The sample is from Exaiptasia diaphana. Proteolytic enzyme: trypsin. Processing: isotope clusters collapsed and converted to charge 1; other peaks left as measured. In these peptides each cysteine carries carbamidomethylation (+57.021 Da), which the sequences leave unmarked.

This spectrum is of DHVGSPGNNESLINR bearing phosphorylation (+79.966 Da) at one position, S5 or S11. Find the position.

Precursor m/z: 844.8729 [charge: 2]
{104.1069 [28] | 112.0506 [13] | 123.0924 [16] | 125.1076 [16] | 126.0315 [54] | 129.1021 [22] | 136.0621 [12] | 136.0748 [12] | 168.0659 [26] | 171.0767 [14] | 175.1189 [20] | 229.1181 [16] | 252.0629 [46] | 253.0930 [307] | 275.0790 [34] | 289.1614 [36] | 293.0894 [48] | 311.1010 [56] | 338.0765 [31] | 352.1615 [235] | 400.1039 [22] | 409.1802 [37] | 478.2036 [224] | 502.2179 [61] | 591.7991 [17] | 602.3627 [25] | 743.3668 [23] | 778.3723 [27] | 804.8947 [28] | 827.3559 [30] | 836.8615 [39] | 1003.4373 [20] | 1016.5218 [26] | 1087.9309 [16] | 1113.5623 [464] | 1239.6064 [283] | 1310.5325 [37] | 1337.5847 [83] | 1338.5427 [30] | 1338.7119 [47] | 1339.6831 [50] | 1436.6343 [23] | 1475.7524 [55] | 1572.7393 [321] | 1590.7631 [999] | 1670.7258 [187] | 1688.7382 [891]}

It is on S5, making the peptide DHVGS[Phospho]PGNNESLINR. Judged by y5 at 602.3627 and y10 at 1113.5623, the fit is to S5 and not to S11.

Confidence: 99%
Fragment matches: 175.1189 is y1, 289.1614 is y2, 602.3627 is y5, 1113.5623 is y10, 1337.5847 is y12, 253.0930 is b2, 352.1615 is b3, 409.1802 is b4, 591.7991 is y11-H3PO4²⁺, 1239.6064 is y12-H3PO4, 478.2036 is b5-H3PO4, 1688.7382 is p